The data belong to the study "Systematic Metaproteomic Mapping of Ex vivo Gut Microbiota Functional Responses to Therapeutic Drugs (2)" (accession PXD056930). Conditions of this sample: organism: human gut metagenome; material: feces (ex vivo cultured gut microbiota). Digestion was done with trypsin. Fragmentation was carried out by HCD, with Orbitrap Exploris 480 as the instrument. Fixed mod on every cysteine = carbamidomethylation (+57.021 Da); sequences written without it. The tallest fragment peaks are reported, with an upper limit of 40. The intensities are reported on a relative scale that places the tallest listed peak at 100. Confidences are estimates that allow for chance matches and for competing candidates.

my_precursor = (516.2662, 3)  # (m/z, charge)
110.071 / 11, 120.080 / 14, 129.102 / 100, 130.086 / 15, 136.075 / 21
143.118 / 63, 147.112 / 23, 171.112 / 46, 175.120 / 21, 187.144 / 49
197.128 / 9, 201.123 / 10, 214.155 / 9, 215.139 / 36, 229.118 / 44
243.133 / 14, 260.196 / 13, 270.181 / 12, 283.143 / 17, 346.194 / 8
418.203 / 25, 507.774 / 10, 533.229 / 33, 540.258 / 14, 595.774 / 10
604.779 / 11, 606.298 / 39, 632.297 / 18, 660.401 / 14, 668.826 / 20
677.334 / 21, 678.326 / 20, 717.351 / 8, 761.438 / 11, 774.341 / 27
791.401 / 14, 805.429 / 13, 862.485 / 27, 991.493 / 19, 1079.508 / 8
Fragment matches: 175.12 is y1+ +R | 606.30 is y5+ | 677.33 is y6+ +A | 805.43 is y7+ +K | 991.49 is y9+ +GE | 717.35 is y13++ | 243.13 is b2+ +IE | 678.33 is b13-NH3++ | 215.14 is a2+ | 136.08 is imm. Y
Matches:
1) IEEALGEKAPYNGR	high
Modified residues: none
Monoisotopic mass: 1545.7787 Da
Share of listed intensity explained: 24%
Bond coverage: 7 of 13
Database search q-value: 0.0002
Measured neutral mass: 1545.777 Da
Order taken from the database: E3-L5, G6-E7, P10-G13